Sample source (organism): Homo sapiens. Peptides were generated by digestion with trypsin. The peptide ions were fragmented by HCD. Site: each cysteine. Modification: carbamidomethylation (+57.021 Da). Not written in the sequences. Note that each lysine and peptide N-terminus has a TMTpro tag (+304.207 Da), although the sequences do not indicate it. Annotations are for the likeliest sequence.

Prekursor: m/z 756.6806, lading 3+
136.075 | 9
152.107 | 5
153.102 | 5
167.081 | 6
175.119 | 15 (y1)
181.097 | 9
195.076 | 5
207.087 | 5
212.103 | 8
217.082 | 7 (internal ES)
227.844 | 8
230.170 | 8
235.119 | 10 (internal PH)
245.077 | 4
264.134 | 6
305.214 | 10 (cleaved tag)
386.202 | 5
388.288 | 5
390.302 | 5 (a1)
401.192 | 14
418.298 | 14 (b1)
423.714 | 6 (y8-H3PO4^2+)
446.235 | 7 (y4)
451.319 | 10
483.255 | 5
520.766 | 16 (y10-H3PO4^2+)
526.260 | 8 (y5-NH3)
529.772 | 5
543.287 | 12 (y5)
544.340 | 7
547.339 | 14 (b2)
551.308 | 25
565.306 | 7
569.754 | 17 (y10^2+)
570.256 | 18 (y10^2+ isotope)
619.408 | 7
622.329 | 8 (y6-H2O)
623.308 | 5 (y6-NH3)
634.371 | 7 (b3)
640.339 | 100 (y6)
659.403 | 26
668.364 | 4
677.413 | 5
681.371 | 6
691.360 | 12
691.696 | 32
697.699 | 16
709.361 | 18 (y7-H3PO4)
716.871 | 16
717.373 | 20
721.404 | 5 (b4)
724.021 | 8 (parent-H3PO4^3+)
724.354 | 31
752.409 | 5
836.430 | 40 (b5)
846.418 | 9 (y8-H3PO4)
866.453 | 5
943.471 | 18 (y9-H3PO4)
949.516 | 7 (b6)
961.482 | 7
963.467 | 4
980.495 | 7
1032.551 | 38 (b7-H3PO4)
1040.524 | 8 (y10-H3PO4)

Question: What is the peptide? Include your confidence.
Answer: LESSDLT[+79.9663]PPHS[+79.9663]PPPSSR (99%)

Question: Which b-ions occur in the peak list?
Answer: b1, b2, b3, b4, b5 and b6.

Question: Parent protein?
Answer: Pleckstrin homology domain-containing family G member 2 (PLEKHG2, Q9H7P9), residues 1251 to 1267.